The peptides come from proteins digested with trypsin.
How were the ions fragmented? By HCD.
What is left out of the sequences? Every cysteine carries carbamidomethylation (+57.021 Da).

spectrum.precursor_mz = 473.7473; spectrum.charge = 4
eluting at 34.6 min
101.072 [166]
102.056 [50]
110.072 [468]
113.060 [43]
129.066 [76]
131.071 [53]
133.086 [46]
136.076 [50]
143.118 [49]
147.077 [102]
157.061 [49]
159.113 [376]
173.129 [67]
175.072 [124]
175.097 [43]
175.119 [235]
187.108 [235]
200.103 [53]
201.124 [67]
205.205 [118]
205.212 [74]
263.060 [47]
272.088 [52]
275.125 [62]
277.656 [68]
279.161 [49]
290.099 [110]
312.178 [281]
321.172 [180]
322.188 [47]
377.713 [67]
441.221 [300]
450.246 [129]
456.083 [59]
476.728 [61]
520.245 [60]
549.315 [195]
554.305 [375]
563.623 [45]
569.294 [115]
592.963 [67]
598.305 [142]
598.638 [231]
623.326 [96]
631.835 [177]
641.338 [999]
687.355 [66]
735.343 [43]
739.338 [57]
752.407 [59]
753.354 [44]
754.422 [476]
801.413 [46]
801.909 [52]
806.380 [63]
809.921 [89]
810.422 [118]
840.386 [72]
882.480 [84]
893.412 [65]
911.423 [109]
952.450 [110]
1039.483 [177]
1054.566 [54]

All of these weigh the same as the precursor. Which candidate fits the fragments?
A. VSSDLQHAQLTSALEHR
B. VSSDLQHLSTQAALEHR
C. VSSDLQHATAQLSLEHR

C, namely VSSDLQHATAQLSLEHR. The number of matched b and y ions is 12 for A, 11 for B and 17 for C.

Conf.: 99%
Peaks accounted for: y1 (175.119); y2 (312.178); y3 (441.221); y4 (554.305); y4 2+ (277.656); y5 (641.338); y5 2+ (321.172); y6 (754.422); y6 2+ (377.713); y7 (882.480); y9 (1054.566); y11 2+ (631.835); y13 2+ (752.407); y14 2+ (809.921); y15 3+ (569.294); y16 3+ (598.305); b2 (187.108); y5-H2O (623.326); y12-NH3 2+ (687.355); y14-NH3 2+ (801.413); a2 (159.113); int SS-CO (147.077); int SS-H2O (157.061); int LS-CO (173.129); int SS (175.072); int AQ (200.103); int LS (201.124); int SSD-H2O (272.088); int SSD (290.099); int LQHA (450.246); Imm-Q (101.072); Imm-E (102.056); Imm-H (110.072); y16 3+ M+1 (598.638); y14-NH3 2+ M+1 (801.909); y14 2+ M+1 (810.422)